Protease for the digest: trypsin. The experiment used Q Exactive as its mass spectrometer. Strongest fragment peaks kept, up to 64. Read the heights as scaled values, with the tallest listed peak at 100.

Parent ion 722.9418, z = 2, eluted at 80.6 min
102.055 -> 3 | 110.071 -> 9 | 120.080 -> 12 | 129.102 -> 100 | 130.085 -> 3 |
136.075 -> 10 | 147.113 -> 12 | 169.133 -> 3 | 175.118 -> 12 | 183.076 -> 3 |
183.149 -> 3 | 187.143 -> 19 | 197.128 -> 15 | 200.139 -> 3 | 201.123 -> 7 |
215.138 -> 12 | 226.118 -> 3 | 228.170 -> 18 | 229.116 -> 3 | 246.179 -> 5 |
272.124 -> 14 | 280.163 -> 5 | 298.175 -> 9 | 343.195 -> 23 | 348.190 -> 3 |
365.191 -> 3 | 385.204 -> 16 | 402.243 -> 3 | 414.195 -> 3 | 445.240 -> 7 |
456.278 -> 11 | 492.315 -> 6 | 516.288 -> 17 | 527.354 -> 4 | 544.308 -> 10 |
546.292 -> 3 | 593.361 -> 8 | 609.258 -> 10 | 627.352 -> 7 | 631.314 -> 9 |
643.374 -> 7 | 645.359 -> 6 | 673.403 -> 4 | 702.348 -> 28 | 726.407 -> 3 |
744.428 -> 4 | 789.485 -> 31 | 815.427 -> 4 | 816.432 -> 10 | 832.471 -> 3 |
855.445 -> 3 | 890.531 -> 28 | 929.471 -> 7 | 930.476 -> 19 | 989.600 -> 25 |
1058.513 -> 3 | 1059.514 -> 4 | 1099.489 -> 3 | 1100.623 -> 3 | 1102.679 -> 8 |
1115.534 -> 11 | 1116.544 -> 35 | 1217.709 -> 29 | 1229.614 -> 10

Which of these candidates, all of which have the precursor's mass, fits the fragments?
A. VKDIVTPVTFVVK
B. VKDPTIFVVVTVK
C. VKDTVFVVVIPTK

Option A: VKDIVTPVTFVVK.

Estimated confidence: confident, 99%
Identified fragments:
- y1, 147.113
- y2, 246.179
- y4, 492.315
- y5, 593.361
- y7, 789.485
- y8, 890.531
- y9, 989.600
- y10, 1102.679
- y11, 1217.709
- y12²⁺, 673.403
- b2, 228.170
- b3, 343.195
- b4, 456.278
- b10, 1100.623
- y1-H2O, 129.102
- y1-NH3, 130.085
- internal VTP-H2O, 280.163
- internal VTP, 298.175
- internal VTF, 348.190
- internal PVTF, 445.240
- internal PVTFV, 544.308
- internal PVTFVV, 643.374
- imm(F), 120.080
Probable second peptide in the scan: LTLGENIADNGGIR [z=2] - y1 175.118, b2 215.138, y4 402.243, y5 516.288, y6 631.314, y7 702.348, y8 815.427, y9 929.471, y10 1058.513, y11 1115.534